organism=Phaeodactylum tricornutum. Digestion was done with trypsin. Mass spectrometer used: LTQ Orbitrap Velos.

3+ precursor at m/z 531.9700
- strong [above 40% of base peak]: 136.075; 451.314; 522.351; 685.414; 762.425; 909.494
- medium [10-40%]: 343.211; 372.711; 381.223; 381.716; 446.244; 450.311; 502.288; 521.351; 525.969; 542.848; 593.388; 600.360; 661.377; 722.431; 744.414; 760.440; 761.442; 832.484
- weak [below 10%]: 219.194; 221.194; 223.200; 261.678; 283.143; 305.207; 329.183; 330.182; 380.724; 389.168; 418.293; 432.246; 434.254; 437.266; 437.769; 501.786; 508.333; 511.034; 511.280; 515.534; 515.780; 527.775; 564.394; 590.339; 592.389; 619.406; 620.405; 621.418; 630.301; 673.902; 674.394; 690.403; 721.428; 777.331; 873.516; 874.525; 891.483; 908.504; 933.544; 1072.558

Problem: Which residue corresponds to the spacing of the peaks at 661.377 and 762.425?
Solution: The spacing of 101.048 matches threonine (T), whose residue mass is 101.048.

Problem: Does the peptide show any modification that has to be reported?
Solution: The answer is yes: an iTRAQ 8-plex tag on the N-terminus and an iTRAQ 8-plex tag on K9.

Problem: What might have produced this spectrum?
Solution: [iTRAQ8plex]-EVGATFYAK[iTRAQ8plex]
Conf.: 99%

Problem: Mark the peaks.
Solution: imm(Y) (136.075), y2++ (261.678), y3++ (343.211), b1+ (434.254), y1+ (451.314), y2+ (522.351), p-H2O+++ (525.969), b3+ (590.339), b4+ (661.377), y3+ (685.414), b5-H2O+ (744.414), b5+ (762.425), y4+ (832.484), b6-H2O+ (891.483), b6+ (909.494), y5+ (933.544), b7+ (1072.558)

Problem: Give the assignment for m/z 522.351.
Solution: At m/z 522.351 the ion is y2+, which denotes the last 2 residues (AK), charge 1+.

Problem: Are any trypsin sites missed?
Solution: Zero.

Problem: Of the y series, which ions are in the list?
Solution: y1, y2, y3, y4 and y5.

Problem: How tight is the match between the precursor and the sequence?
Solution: By calculation the m/z is 531.9747, which means an error of -8.9 ppm.